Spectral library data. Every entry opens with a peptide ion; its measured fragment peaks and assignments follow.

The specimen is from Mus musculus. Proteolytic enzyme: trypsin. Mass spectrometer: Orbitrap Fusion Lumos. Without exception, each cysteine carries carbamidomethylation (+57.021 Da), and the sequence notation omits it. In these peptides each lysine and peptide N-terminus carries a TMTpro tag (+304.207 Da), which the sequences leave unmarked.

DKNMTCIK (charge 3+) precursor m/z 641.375
• 173.150: 6
• 175.120: 23
• 199.109: 4
• 226.119: 5
• 227.103: 4
• 230.171: 41
• 233.181: 5
• 255.146: 10
• 272.173: 100
• 305.216: 19 tag ion
• 376.253: 7
• 388.289: 9
• 420.243: 14 b1
• 447.288: 12
• 451.322: 33 y1
• 483.797: 9 b3^2+
• 549.321: 4 b4^2+
• 550.295: 5
• 560.374: 20
• 564.407: 8 y2
• 579.381: 8
• 599.839: 4 b5^2+
• 665.860: 7
• 666.370: 4
• 679.859: 8 b6^2+
• 681.346: 6
• 708.427: 5
• 724.442: 15 y3
• 751.948: 6 y7^2+
• 805.473: 5
• 806.475: 6
• 810.462: 5
• 811.470: 5
• 825.481: 10 y4
• 825.874: 4
• 846.976: 4
• 866.514: 5
• 875.480: 5
• 880.989: 6
• 881.480: 4
• 883.508: 15
• 884.005: 27
• 941.504: 5
• 942.509: 6
• 956.524: 6 y5
• 1042.550: 5
• 1070.568: 7 y6
• 1203.594: 4
• 1315.685: 4
• 1316.680: 5
• 1347.768: 5
• 1495.609: 4
• 1536.790: 4
• 1537.833: 6
• 1592.830: 4
• 1593.873: 4
• 1594.868: 6
• 1595.842: 5
• 1599.818: 8
• 1600.843: 4
• 1609.890: 13
• 1611.880: 25
• 1613.873: 17
• 1614.842: 5
Confidence: 0.99

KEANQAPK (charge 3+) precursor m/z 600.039
• 173.152: 5
• 175.121: 5
• 230.171: 41
• 274.691: 7 y2^2+
• 305.216: 12 tag ion
• 319.212: 6
• 376.233: 9
• 388.291: 7
• 392.252: 11
• 393.256: 19
• 433.786: 8 b2^2+
• 451.321: 16 y1
• 469.305: 5 b3^2+
• 506.276: 14
• 526.326: 21 b4^2+
• 534.839: 9
• 548.374: 100 y2
• 576.356: 15
• 582.400: 9
• 590.357: 35 b5^2+
• 619.413: 18 y3
• 625.875: 16 b6^2+
• 692.352: 5
• 711.442: 6
• 730.449: 6 y4-NH3
• 737.517: 9 b1
• 747.463: 6 y4
• 776.450: 4
• 780.392: 5
• 781.474: 6
• 782.486: 7
• 812.982: 6
• 821.497: 21
• 821.998: 29
• 861.517: 7 y5
• 866.565: 4 b2
• 895.521: 7
• 896.526: 13
• 912.537: 6
• 913.554: 9
• 932.543: 5 y6
• 940.493: 5
• 1023.593: 10
• 1024.576: 11
• 1043.520: 8
• 1044.546: 5
• 1051.626: 10
• 1061.611: 5 y7
• 1067.633: 9
• 1068.641: 10
• 1094.623: 13
• 1095.618: 18
• 1179.701: 8 b5
• 1250.745: 5 b6
• 1413.833: 5
• 1468.838: 7
• 1469.803: 5
• 1470.840: 9
• 1475.855: 6
• 1485.866: 18
• 1487.868: 24
• 1488.891: 12
• 1489.888: 16
• 1490.848: 7
Confidence: 0.99

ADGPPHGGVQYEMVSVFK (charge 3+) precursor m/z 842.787
• 110.072: 35 Imm-H
• 120.082: 9 Imm-F
• 136.076: 12 Imm-Y
• 175.120: 16
• 207.126: 9
• 230.172: 36
• 255.147: 21
• 272.172: 12
• 305.216: 35 tag ion
• 323.182: 19
• 376.251: 12 b1
• 388.288: 10
• 424.289: 12
• 426.238: 30
• 440.236: 38 b6^2+
• 451.323: 67 y1
• 452.281: 13
• 468.751: 44 b7^2+
• 469.245: 10
• 491.280: 67 b2
• 497.260: 84 b8^2+
• 500.268: 9
• 508.340: 20
• 532.795: 48
• 546.796: 34 b9^2+
• 548.303: 100 b3
• 549.299: 15
• 555.308: 17
• 565.374: 14
• 580.353: 8
• 596.825: 9
• 598.277: 12
• 598.389: 58 y2
• 602.303: 9 b10-NH3^2+
• 610.821: 72 b10^2+
• 615.365: 11
• 616.365: 33
• 623.362: 13
• 645.354: 19 b4
• 692.354: 28 b11^2+
• 697.456: 22 y3
• 714.378: 16
• 742.871: 9
• 756.880: 50 b12^2+
• 778.465: 19
• 784.493: 52 y4
• 793.478: 16
• 822.393: 20 b13^2+
• 825.430: 9
• 851.466: 12 a6
• 879.465: 10 b6
• 883.555: 15 y5
• 892.508: 11
• 907.527: 14
• 971.528: 9
• 1014.594: 14 y6
• 1064.563: 10
• 1086.555: 8
• 1177.552: 8
• 1306.704: 8 y8
• 1523.816: 10
• 1528.804: 13
• 1529.817: 21
• 1530.796: 13
Confidence: 0.99